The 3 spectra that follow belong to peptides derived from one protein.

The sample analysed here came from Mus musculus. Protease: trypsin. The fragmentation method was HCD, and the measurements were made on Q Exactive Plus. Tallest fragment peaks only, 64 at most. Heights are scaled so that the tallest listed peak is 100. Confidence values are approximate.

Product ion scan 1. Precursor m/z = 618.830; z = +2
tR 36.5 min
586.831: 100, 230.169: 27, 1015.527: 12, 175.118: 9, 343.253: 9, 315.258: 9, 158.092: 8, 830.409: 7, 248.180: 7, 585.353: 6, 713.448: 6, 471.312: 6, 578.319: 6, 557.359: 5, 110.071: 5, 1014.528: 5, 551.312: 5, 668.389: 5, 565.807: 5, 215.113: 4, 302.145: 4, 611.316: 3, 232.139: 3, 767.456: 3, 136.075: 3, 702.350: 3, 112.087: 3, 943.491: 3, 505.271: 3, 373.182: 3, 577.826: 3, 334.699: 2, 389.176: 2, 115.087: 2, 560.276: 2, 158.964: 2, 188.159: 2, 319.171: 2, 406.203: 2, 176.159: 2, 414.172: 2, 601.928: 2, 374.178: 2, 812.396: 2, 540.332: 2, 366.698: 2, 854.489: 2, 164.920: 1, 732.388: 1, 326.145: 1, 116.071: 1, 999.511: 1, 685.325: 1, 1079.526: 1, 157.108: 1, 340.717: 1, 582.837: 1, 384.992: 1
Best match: [TMT6plex]-IQNM[Oxidation]VSSGR
Estimated probability: 99%
Other contenders: n/a
Fragment ions:
imm. R-NH3	112.09
y(1)-H2O	157.11
y(1)-NH3	158.09
y(1)	175.12
y(2)-NH3	215.11
tag ion	230.17
y(2)	232.14
y(3)-NH3	302.15
a(1)	315.26
y(3)	319.17
b(1)	343.25
y(4)-NH3	389.18
y(4)	406.20
b(2)	471.31
y(5)	505.27
a(3)	557.36
b(3)	585.35
precursor-CH4SO++	586.83
b(4)-CH4SO	668.39
y(7)-CH4SO	702.35
b(4)	732.39
b(5)-CH4SO	767.46
y(8)-CH4SO	830.41
b(6)-CH4SO	854.49

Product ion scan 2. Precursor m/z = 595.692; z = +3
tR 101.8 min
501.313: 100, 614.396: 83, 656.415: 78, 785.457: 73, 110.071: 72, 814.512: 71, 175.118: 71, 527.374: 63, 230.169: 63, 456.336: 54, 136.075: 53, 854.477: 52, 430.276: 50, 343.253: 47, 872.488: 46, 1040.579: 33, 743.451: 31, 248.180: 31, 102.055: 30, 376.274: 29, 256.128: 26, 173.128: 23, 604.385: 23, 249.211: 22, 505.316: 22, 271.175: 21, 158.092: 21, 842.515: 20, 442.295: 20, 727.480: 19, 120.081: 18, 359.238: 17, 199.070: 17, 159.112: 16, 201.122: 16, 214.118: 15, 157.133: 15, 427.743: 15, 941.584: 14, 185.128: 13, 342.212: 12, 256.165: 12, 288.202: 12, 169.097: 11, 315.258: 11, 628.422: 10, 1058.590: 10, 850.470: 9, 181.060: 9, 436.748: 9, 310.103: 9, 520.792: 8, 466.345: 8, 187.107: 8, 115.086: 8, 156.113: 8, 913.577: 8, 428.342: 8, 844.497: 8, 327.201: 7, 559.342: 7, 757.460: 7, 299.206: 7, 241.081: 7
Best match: [TMT6plex]-LIAEESVSLLAAALR
Estimated probability: 99%
Other contenders: n/a
Fragment ions:
imm. E	102.06
int(IA-CO)	157.13
y(1)-NH3	158.09
int(SV-CO)	159.11
int(SV-H2O)	169.10
int(SL-CO)	173.13
y(1)	175.12
int(IA)	185.13
int(SV)	187.11
int(SL)	201.12
int(AAA)	214.12
tag ion	230.17
int(LAA)	256.17
y(2)-NH3	271.18
y(2)	288.20
a(1)	315.26
int(LAAA)	327.20
y(3)-NH3	342.21
b(1)	343.25
y(3)	359.24
a(2)	428.34
y(4)	430.28
b(2)	456.34
y(5)	501.31
b(3)	527.37
y(6)	614.40
a(4)	628.42
b(4)	656.42
y(7)	727.48
a(5)	757.46
b(5)	785.46
y(8)	814.51
a(6)	844.50
b(6)-H2O	854.48
b(6)	872.49
y(9)	913.58
b(8)-H2O	1040.58
b(8)	1058.59

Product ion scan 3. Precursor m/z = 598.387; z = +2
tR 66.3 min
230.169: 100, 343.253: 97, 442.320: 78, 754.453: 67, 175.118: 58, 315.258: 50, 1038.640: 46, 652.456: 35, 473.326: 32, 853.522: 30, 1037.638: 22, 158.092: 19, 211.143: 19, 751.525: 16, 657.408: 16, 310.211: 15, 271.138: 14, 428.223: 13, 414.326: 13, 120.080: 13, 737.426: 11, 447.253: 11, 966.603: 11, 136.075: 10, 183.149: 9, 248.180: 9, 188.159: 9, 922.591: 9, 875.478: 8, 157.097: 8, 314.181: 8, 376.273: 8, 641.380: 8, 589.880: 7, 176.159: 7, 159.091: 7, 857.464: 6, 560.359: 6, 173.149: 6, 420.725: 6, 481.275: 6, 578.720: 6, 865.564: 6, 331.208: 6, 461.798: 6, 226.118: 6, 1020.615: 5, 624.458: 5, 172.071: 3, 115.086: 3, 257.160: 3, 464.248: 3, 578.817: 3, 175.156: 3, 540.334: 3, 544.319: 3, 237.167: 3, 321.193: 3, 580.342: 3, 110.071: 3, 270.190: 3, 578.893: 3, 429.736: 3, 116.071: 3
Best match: [TMT6plex]-LVPLVNGVR
Estimated probability: 99%
Other contenders: n/a
Fragment ions:
int(GV)	157.10
y(1)-NH3	158.09
int(NG)	172.07
y(1)	175.12
int(PL-CO)	183.15
int(PL)	211.14
tag ion	230.17
y(2)-NH3	257.16
int(VNG)	271.14
int(VPL)	310.21
y(3)-NH3	314.18
a(1)	315.26
y(3)	331.21
b(1)	343.25
a(2)	414.33
y(4)-NH3	428.22
b(2)	442.32
int(PLVNG)	481.28
y(5)	544.32
int(PLVNGV)	580.34
precursor-NH3++	589.88
a(4)	624.46
b(4)	652.46
y(6)	657.41
y(7)-NH3	737.43
b(5)	751.53
y(7)	754.45
y(8)	853.52
b(6)	865.56
b(7)	922.59

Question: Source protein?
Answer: Monofunctional C1-tetrahydrofolate synthase, mitochondrial (Mthfd1l, Q3V3R1).

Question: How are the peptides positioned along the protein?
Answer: LIAEESVSLLAAALR (311-325), IQNMVSSGR (326-334), LVPLVNGVR (521-529).

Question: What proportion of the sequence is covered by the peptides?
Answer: 3%, that is 33 of 977 residues.